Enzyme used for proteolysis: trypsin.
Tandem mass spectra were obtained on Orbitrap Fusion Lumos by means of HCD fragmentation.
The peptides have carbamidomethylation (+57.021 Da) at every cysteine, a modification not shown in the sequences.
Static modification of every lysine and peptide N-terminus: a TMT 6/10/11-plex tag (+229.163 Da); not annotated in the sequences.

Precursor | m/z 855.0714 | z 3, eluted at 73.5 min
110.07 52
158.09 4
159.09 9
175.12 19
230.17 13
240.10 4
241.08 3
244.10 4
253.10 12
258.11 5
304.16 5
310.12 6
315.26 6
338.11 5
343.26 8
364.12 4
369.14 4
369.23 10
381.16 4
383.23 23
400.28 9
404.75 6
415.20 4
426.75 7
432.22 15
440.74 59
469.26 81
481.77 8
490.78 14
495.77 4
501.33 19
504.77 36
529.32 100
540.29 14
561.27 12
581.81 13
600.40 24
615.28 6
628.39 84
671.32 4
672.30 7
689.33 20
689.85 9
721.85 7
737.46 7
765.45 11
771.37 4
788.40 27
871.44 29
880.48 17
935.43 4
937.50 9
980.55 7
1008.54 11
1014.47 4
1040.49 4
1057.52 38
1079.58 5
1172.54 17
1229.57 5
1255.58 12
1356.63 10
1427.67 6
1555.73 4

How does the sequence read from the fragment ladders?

A precursor at m/z 855.0714 with charge 3+ means a neutral mass of 2562.192 Da.

y-ion ladder, read starting at the C-terminus, from H2O plus a proton (19.018):
y1 175.12: +156.10 = R
y2 304.16: +129.04 = E
y3 432.22: +128.06 = Q
y4 561.27: +129.05 = E
y5 689.33: +128.06 = Q
y6 788.40: +99.07 = V
y7 935.43: +147.03 = M(+15.99)
Delta mass, final y ion to intact peptide (MH+): 1627.77 = residues left unassigned

The b ladder begins at 1.007 (a proton) and is read from the N-terminus:
b1 343.26: +342.25 = L/I with the terminal +229.16
b2 400.28: +57.02 = G
b3 529.32: +129.04 = E
b4 628.39: +99.07 = V
b5 765.45: +137.06 = H
b6 880.48: +115.03 = D
b7 937.50: +57.02 = G
b8 1008.54: +71.04 = A
b9 1079.58: +71.04 = A

Across the two ladders, b 1079.58 to the complement of y 935.43: 549.20 = residues left unassigned

Together the steps give LGEVHDGAA{549.20}M[+15.9949]VQEQER, with each open stretch written as its mass. Leu and Ile weigh the same, so both are written L.

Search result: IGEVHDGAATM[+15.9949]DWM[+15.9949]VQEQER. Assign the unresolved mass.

TM[+15.9949]DW accounts for the 549.20 gap (calc. 549.189).
Total: 2562.168 Da calculated, 2562.192 Da from the precursor.

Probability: 99%
Peaks accounted for: Imm-H 110.07; y1-NH3+ 158.09; Imm-W 159.09; y1+ 175.12; tag ion 230.17; internal QE-H2O 240.10; internal DGA 244.10; internal HD 253.10; internal QE 258.11; y2+ 304.16; internal HDG 310.12; a1+ 315.26; b1+ 343.26; internal TM[+15.9949]D 364.12; internal HDGA 381.16; b5++ 383.23; b2+ 400.28; y3-NH3+ 415.20; y3+ 432.22; b6++ 440.74; b7++ 469.26; b8-H2O++ 495.77; a3+ 501.33; b8++ 504.77; b3+ 529.32; b9++ 540.29; y4+ 561.27; b10-H2O++ 581.81; a4+ 600.40; b4+ 628.39; y5-H2O+ 671.32; y5-NH3+ 672.30; y5+ 689.33; b12++ 721.85; a5+ 737.46; b5+ 765.45; y6-NH3+ 771.37; y6+ 788.40; y7-CH4SO+ 871.44; b6+ 880.48; y7+ 935.43; b7+ 937.50; a8+ 980.55; b8+ 1008.54; y8-CH4SO+ 1057.52; b9+ 1079.58; y9-CH4SO+ 1172.54